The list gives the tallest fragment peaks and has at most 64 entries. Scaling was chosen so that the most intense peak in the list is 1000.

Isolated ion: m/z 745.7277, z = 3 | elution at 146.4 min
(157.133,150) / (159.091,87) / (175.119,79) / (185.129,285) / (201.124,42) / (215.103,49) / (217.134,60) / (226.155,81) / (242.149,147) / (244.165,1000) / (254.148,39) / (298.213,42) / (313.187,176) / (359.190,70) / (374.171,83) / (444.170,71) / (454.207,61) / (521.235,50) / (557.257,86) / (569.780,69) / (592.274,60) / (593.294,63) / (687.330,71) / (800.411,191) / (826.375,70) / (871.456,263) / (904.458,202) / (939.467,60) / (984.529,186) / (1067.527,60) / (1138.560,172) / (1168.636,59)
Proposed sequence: LAQPFEFAYALLALQEADPK
Match confidence: firm, 99%
Formula: C106H159N23O30; Calculated mass: 2234.1623 Da; Intensity explained: 81%; Cleavages seen: 11 of 19; Observed mass: 2234.161 Da
Matched peaks:
(157.133,150) a(2) / (159.091,87) unassigned / (175.119,79) unassigned / (185.129,285) b(2) / (201.124,42) unassigned / (215.103,49) unassigned / (217.134,60) unassigned / (226.155,81) y(2)-H2O / (242.149,147) internal-LQ / (244.165,1000) y(2) / (254.148,39) unassigned / (298.213,42) internal-ALL / (313.187,176) b(3) / (359.190,70) y(3) / (374.171,83) internal-PFE / (444.170,71) internal-QEAD / (454.207,61) unassigned / (521.235,50) unassigned / (557.257,86) unassigned / (569.780,69) unassigned / (592.274,60) internal-PFEFA / (593.294,63) unassigned / (687.330,71) y(6) / (800.411,191) y(7) / (826.375,70) unassigned / (871.456,263) y(8) / (904.458,202) b(8) / (939.467,60) unassigned / (984.529,186) y(9) / (1067.527,60) b(9) / (1138.560,172) b(10) / (1168.636,59) y(11)

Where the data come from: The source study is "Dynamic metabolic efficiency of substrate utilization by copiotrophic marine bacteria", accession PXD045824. Species listed for the study: Alteromonas macleodii and Ruegeria pomeroyi DSS-3. Recorded for this sample: strain: DSS-3; material: cells; medium: acetate. The digest was prepared with trypsin. The mass spectrometer used for acquisition was Orbitrap Fusion.